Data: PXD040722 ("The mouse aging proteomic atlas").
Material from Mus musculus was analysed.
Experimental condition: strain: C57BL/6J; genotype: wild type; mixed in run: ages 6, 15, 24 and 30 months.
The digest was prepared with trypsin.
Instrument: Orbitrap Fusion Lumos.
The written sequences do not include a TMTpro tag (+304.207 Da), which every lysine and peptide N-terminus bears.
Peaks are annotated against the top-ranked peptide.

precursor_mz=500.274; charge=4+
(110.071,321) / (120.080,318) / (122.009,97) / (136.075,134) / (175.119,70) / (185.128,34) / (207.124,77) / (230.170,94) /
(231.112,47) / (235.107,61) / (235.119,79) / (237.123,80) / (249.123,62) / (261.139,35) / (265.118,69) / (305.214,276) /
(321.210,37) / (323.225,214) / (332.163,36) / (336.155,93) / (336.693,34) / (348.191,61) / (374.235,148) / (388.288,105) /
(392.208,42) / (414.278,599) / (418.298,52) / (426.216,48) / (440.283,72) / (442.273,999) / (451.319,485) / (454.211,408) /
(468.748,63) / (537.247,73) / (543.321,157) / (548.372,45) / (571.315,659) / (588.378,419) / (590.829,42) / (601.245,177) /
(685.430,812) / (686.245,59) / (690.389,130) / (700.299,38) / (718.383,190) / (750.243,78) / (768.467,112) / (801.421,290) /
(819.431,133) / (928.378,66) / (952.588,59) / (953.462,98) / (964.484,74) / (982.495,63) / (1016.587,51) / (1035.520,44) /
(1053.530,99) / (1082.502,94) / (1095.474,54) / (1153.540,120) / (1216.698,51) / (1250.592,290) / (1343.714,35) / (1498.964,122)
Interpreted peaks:
- 110.071: Imm-H
- 120.080: Imm-F
- 136.075: Imm-Y
- 185.128: internal-AL
- 207.124: internal-PH-28
- 231.112: internal-FT-18
- 235.107: internal-YA
- 235.119: internal-PH
- 237.123: internal-TY-28
- 249.123: internal-FT
- 265.118: internal-TY
- 305.214: whole tag
- 332.163: internal-ALM[+15.9949]
- 336.155: internal-TYA
- 348.191: internal-YAL
- 414.278: a(1)
- 442.273: b(1)
- 451.319: y(1)
- 543.321: a(2)
- 571.315: b(2)
- 588.378: y(2)
- 685.430: y(3)
- 690.389: a(3)
- 718.383: b(3)
- 768.467: y(4)-64
- 801.421: b(4)-18
- 819.431: b(4)
- 952.588: y(6)-64
- 964.484: b(5)-18
- 982.495: b(5)
- 1016.587: y(6)
- 1035.520: b(6)-18
- 1053.530: b(6)
- 1216.698: y(8)-64
Peptide candidates:
1) HEFTYALM[+15.9949]PHK (very high, 99%)
Mods: oxidation on M8 | Formula: C80[13C]14H142N18[15N]4O23S | Intensity explained: 71% | Backbone bonds with an ion: 9 of 10 | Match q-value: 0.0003 | Precursor neutral mass: 1997.067 Da